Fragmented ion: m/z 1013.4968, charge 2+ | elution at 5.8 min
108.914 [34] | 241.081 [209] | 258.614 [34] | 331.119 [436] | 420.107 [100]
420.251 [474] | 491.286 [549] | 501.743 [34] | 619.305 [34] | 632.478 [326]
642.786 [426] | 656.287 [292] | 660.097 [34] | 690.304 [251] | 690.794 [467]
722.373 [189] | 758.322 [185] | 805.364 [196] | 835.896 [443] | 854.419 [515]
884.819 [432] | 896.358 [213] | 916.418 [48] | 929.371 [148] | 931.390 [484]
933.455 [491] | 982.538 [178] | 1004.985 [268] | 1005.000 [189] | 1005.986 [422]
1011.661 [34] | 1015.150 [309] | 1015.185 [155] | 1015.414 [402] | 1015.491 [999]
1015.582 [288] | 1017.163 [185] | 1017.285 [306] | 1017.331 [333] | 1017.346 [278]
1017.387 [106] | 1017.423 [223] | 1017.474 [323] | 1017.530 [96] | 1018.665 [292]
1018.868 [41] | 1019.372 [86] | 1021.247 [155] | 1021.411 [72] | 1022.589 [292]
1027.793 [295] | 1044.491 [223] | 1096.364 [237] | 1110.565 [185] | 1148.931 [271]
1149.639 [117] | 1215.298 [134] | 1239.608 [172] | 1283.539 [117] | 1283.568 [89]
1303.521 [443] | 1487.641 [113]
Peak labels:
ion	m/z
y4	420.251
y5 +A	491.286
y9	982.538
y15 2+	835.896
b8	916.418
b9 +Q	1044.491
prec-NH3 2+	1005.000
Call: ILEESSQEQKPEHASSVK, fairly high, 90%
Mods: none
Molecular formula: C85H140N24O33
Precursor error: -11.1 ppm
Share of listed intensity explained: 14%
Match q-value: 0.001

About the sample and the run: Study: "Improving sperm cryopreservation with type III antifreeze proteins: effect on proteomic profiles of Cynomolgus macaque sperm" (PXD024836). Protein cleavage by trypsin. The instrument used was timsTOF Pro.